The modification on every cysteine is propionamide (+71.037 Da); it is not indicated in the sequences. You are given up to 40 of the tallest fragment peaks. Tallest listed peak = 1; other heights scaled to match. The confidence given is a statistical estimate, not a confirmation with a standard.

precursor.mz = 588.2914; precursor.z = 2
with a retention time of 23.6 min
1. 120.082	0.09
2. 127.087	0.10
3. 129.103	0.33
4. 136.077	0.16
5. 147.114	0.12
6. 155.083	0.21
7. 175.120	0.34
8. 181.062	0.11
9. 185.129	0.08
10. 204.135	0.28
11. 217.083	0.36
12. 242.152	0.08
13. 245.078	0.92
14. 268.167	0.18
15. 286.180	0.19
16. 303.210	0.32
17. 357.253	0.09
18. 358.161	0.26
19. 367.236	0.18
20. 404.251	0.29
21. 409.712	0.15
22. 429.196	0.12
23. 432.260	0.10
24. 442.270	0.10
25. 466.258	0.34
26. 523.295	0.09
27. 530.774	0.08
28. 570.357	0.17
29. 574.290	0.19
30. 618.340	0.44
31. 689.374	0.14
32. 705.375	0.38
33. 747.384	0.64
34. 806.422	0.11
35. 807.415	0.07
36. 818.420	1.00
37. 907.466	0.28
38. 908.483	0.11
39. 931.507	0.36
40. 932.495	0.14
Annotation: 175.120 y1 +R | 303.210 y2 +K | 432.260 y3 +E | 618.340 y4 +W | 747.384 y5 +E | 818.420 y6 +A | 409.712 y6++ | 931.507 y7 +L | 466.258 y7++ | 530.774 y8++ +E | 245.078 b2 +DE | 358.161 b3 +L | 429.196 b4 +A | 217.083 a2 | 185.129 internal-LA
Peptide: DELAEWEKR [0.99]
Modifications: none | Cleavages seen: 8 of 8 | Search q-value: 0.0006

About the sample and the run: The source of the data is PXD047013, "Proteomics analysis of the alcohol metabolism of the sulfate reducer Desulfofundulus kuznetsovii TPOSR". This sample is of Desulfofundulus sp. TPOSR origin. Conditions of this sample: strain: TPOSR (DSM 110707); genome: GCF_011393055.1; material: cells; treatment: lactate (20 mM) as electron donor; time: mid-exponential phase. Proteins were digested with trypsin. Which instrument and fragmentation? Orbitrap Exploris 480 and HCD.